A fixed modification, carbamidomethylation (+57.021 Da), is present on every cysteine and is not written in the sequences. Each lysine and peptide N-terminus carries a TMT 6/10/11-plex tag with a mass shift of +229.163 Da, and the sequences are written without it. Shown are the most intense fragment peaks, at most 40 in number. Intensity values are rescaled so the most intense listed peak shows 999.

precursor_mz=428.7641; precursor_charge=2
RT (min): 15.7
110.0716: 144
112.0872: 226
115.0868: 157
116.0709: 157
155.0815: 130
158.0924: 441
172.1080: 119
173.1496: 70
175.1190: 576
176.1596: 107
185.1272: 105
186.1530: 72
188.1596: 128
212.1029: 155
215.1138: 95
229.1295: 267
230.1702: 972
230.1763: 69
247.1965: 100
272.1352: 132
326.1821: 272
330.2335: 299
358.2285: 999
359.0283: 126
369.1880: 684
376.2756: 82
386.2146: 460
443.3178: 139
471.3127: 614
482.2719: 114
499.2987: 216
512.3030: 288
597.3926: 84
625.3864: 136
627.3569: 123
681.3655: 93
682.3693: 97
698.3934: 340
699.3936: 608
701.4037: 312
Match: AGLPGGR
Estimated confidence: 60%
Observed mass: 855.514 Da
Explained peaks: R-NH3 immonium at 112.09; internal-PG at 155.08; y1-NH3 at 158.09; y1 at 175.12; internal-PGG at 212.10; y2-NH3 at 215.11; tag ion at 230.17; y3-NH3 at 272.14; a2 at 330.23; b2 at 358.23; y4-NH3 at 369.19; y4 at 386.21; a3 at 443.32; b3 at 471.31; y5-NH3 at 482.27; y5 at 499.30; a5 at 597.39; b5 at 625.39

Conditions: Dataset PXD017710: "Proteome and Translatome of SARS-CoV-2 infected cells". Biological source: Homo sapiens. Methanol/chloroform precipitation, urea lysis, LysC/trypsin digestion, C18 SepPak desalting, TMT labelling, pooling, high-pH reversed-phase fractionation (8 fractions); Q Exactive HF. Conditions of this sample: run type: fraction series; material: cells; fraction: 4. Enzymatic digestion was performed using trypsin. The instrument in this experiment was Q Exactive HF; ions were fragmented by HCD.